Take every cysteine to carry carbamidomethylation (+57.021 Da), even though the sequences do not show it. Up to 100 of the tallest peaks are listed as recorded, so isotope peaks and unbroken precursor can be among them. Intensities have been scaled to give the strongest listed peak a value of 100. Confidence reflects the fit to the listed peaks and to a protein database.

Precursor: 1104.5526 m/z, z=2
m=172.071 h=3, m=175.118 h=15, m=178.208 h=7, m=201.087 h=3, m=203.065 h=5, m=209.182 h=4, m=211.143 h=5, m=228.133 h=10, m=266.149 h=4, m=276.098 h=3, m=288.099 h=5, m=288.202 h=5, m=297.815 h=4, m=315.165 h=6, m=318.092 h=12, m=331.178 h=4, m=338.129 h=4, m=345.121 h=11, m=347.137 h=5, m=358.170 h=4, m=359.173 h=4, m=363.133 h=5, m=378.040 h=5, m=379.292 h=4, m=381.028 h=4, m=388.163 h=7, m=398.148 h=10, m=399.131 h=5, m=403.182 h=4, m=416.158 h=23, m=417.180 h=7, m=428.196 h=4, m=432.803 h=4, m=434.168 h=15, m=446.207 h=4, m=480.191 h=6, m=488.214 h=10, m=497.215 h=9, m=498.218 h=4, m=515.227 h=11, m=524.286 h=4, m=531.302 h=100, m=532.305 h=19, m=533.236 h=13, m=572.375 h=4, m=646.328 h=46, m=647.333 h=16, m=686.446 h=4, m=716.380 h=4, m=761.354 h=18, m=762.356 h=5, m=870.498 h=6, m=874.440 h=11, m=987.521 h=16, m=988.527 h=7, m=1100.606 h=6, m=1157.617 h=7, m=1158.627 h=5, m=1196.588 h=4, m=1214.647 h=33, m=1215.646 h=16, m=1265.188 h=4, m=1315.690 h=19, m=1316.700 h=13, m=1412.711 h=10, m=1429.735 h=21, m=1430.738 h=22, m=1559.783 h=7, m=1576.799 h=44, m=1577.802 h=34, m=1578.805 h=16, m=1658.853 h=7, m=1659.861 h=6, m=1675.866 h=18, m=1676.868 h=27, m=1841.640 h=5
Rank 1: SSMGAVVFNTGGLLIDDGWIR [99%]
PTMs: none
Chemical formula: C98H154N26O30S
Monoisotopic mass: 2207.1045 Da
Precursor error: -6.3 ppm
Share of listed intensity explained: 78%
Cleavages seen: 16 of 20
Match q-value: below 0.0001
From protein: DUF2625 domain-containing protein (Fjoh_4707, A5FAS0)
Location: 74-94
Protein's organism: Flavobacterium johnsoniae
Measured neutral mass: 2207.091 Da
Stretches of unproven order: S1-G4, G18-W19
Assigned peaks: y1 (175.118), internal GAV (228.133), internal SMG (276.098), b3-H2O (288.099), y2 (288.202), b4-H2O (345.121), internal SMGA (347.137), internal MGAV (359.173), b4 (363.133), b5-H2O (416.158), b5 (434.168), b6-H2O (515.227), y4 (531.302), y4+i (532.305), b6 (533.236), y5 (646.328), y5+i (647.333), y6 (761.354), y6+i (762.356), y7 (874.440), y8 (987.521), y8+i (988.527), y9 (1100.606), y10 (1157.617), y10+i (1158.627), y11 (1214.647), y11+i (1215.646), y12 (1315.690), y12+i (1316.700), y13-NH3 (1412.711), y13 (1429.735), b15-NH3 (1430.738), y14-NH3 (1559.783), y14 (1576.799), y14+i (1577.802), y14+2i (1578.805), y15-NH3 (1658.853), y15-NH3+i (1659.861), y15 (1675.866), y15+i (1676.868)

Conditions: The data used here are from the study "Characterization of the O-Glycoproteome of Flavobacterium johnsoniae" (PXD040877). organism=Flavobacterium johnsoniae UW101. Sample conditions: strain: UW101; material: soluble fraction; extract: SDS-PAGE gel bands, trypsin digest. The proteins had been digested by trypsin. Mass spectrometer used: Orbitrap Fusion Lumos.